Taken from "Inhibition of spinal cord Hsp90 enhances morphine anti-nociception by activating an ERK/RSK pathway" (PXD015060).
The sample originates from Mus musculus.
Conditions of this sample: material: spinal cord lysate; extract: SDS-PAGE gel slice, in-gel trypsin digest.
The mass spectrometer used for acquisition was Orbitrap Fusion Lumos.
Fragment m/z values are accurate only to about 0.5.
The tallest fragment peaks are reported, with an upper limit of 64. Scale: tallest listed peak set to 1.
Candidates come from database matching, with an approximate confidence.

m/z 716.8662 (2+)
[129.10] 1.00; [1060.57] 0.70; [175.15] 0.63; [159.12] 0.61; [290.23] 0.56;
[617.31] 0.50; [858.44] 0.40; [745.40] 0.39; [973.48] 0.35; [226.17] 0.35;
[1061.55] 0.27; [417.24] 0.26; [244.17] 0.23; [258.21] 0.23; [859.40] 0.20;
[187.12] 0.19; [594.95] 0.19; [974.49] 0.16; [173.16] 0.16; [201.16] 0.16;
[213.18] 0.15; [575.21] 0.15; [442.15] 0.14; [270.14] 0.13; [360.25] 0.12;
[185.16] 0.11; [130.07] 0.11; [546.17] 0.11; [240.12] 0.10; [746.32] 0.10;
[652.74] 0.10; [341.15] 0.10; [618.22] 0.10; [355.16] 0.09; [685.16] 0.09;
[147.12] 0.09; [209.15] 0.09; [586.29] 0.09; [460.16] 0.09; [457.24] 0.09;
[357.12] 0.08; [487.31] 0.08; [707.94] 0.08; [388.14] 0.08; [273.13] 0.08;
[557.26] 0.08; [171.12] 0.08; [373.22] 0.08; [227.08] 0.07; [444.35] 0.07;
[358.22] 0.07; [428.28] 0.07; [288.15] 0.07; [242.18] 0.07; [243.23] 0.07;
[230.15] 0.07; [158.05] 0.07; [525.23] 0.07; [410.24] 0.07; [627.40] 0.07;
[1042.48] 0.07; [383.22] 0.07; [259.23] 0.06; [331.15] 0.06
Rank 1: [Acetyl]-SDKSDLKAELER (confident, 98%)
Modifications: acetylation on the N-terminus
Elemental formula: C59H101N17O24
Precursor mass error: -1.9 ppm
Share of listed intensity explained: 47%
Cleavages seen: 10 of 11
Measured neutral mass: 1431.718 Da
Annotation:
* 175.15 = y1
* 417.24 = y3
* 546.17 = y4
* 617.31 = y5
* 745.40 = y6
* 858.44 = y7
* 973.48 = y8
* 487.31 = y8++
* 1060.57 = y9
* 594.95 = y10++
* 130.07 = b1
* 460.16 = b4
* 575.21 = b5
* 444.35 = b8++
* 158.05 = y1-NH3
* 1042.48 = y9-H2O
* 355.16 = b3-H2O
* 442.15 = b4-H2O
* 557.26 = b5-H2O
* 707.94 = precursor-H2O++
* 618.22 = y5 isotope
* 746.32 = y6 isotope
* 859.40 = y7 isotope
* 974.49 = y8 isotope
* 1061.55 = y9 isotope